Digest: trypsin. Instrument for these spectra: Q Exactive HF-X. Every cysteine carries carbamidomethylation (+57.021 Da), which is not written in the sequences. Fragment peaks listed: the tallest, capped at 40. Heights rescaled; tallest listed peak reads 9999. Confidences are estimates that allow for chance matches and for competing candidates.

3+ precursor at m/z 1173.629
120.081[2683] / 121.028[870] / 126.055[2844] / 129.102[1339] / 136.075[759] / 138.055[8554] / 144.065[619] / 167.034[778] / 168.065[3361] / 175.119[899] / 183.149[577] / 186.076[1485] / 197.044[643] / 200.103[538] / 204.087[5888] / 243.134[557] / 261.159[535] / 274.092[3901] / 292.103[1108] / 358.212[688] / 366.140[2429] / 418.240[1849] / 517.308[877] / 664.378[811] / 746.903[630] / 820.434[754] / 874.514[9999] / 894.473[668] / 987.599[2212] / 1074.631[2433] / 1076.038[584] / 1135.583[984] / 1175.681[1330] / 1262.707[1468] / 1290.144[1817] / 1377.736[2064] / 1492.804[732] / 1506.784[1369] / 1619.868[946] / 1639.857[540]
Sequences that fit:
  MSLSSFIVNRPFLFFILEDSTSLPLFVGSVR, 99%
Elemental formula: C166H256N38O44S; Share of listed intensity explained: 47%; Bond coverage: 15 of 30; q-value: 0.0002; Measured neutral mass: 3517.865 Da; Stretches of unproven order: M1-R10, P11-L13, F15-I16, P24-L25, G28-V30
Annotation: 175.119 -> y(1), 418.240 -> y(4), 517.308 -> y(5), 664.378 -> y(6), 874.514 -> y(8), 987.599 -> y(9), 1074.631 -> y(10), 1175.681 -> y(11), 1262.707 -> y(12), 1377.736 -> y(13), 1506.784 -> y(14), 1619.868 -> y(15), 1135.583 -> b(10), 1492.804 -> b(13), 746.903 -> b(13)++, 1639.857 -> b(14), 820.434 -> b(14)++, 243.134 -> internal LE, 261.159 -> internal FI, 358.212 -> internal PFL, 120.081 -> immonium F